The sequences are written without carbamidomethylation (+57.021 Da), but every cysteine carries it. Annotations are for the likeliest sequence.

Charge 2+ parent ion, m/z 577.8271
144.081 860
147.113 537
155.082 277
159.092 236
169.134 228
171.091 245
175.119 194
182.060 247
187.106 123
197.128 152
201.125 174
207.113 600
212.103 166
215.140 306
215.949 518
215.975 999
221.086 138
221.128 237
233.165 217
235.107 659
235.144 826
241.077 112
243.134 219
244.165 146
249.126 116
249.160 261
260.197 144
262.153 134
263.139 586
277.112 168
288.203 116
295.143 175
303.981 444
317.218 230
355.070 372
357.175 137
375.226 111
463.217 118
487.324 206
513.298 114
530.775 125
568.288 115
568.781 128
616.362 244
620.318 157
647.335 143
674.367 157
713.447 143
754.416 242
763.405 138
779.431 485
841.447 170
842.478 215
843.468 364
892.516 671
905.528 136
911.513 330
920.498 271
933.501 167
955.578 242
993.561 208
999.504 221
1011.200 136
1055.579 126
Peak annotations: {"147.113": "y1 +K", "317.218": "y3 +LG", "487.324": "y5 +GL", "244.165": "y5 2+", "616.362": "y6 +E", "779.431": "y7 +Y", "892.516": "y8 +L", "1055.579": "y9 +Y", "263.139": "b2 +VY", "187.106": "y2-NH3", "933.501": "b8-H2O", "235.144": "a2", "463.217": "int LYEG"}
Putative peptide: VYLYEGLLGK
Probability correct: 98%
Calculated monoisotopic mass: 1153.6383 Da
Matched intensity: 26%
Cleavages seen: 7 of 9
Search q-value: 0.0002
Organism: Bos taurus

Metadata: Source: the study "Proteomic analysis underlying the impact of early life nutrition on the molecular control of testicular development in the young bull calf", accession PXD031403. Species: Bos taurus. Recorded for this sample: material: testes parenchyma. The protease used was trypsin. Note that the data were acquired on Q Exactive with HCD fragmentation.